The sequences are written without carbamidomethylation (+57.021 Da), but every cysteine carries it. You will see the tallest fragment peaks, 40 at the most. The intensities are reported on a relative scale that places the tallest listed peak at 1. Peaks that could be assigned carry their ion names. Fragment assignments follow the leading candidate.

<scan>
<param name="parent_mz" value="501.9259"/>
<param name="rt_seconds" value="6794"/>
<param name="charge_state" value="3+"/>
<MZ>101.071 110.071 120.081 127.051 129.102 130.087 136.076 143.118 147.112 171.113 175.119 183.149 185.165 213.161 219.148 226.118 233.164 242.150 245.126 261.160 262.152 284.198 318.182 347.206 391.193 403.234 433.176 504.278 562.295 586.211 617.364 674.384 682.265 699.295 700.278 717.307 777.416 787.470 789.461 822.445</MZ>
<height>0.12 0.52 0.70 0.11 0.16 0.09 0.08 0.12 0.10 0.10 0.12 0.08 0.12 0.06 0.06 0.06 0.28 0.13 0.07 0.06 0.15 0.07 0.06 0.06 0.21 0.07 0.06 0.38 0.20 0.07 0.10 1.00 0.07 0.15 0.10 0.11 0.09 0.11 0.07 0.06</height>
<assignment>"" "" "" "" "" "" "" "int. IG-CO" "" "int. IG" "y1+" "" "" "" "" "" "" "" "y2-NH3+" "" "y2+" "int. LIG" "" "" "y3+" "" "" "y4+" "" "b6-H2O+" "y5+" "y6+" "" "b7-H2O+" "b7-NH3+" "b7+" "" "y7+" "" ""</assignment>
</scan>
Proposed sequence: GDTSENLIGLLESR (99%)
Mods: none
Molecular formula: C62H106N18O25
Bond coverage: 7 of 13
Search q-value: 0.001

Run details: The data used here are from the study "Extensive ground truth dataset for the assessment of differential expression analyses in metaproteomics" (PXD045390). The peptides come from proteins digested with trypsin. Peptides were fragmented with HCD and the spectra were recorded on Orbitrap Exploris 480.